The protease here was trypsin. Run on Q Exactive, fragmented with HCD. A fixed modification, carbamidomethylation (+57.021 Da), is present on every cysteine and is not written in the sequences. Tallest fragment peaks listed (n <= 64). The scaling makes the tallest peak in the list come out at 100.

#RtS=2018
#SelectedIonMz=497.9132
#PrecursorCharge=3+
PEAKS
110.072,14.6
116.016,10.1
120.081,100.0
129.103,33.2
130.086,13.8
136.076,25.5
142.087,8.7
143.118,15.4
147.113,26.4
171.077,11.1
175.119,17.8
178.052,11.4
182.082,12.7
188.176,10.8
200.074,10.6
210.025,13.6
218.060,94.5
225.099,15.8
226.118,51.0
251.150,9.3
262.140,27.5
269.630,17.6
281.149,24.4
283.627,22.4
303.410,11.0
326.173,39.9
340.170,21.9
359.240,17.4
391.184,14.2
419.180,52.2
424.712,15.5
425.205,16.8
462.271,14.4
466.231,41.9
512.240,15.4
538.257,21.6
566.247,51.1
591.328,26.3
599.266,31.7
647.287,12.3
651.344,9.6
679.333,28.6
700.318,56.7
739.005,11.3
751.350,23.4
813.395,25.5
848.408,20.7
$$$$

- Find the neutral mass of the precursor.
  1490.718 Da = 3 × (m/z − 1.00728).

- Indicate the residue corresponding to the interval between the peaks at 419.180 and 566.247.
  Gap 147.067: phenylalanine (F), residue mass 147.068.

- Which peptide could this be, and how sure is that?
    SHGHFLLTSSYDK	confident, 99%

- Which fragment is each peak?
  * 110.072 = imm. H
* 120.081 = imm. F
* 129.103 = y1-H2O
* 130.086 = y1-NH3
* 136.076 = imm. Y
* 147.113 = y1
* 225.099 = b2
* 262.140 = y2
* 283.627 = b5++
* 340.170 = b6++
* 391.184 = a4
* 419.180 = b4
* 425.205 = y3
* 512.240 = y4
* 538.257 = a5
* 566.247 = b5
* 599.266 = y5
* 679.333 = b6
* 700.318 = y6
* 813.395 = y7

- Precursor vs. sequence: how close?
  With a calculated m/z of 497.9124, the error comes to +1.6 ppm.

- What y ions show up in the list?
  y1, y2, y3, y4, y5, y6 and y7.

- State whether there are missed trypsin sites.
  None present.